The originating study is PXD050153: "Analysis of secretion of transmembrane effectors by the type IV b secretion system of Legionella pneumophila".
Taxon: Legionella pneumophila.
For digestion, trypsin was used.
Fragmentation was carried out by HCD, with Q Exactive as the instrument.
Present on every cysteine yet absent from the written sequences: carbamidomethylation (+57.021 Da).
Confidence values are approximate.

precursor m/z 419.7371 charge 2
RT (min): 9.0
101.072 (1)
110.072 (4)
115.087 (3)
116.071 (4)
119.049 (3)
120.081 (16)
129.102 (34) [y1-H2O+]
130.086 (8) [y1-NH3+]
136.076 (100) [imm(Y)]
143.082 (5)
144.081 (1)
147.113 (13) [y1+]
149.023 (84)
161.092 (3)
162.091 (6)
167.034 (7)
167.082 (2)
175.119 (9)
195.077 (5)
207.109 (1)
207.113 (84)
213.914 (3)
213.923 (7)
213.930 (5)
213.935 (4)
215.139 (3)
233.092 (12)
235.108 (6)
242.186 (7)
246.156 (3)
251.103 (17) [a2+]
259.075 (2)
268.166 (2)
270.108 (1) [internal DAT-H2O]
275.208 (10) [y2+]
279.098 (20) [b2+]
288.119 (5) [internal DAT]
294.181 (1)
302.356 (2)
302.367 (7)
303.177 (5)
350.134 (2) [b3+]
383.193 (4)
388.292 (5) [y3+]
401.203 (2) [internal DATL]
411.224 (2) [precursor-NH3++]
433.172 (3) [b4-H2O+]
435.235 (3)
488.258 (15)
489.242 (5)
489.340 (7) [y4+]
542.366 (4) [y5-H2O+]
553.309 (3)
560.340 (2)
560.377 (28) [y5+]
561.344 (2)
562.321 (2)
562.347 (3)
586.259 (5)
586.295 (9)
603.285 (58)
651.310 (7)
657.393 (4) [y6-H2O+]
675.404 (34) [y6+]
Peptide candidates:
#1 YDATLKK | 99%
Chemical formula: C38H63N9O12
Backbone bonds with an ion: 6 of 6
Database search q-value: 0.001
Precursor neutral mass: 837.460 Da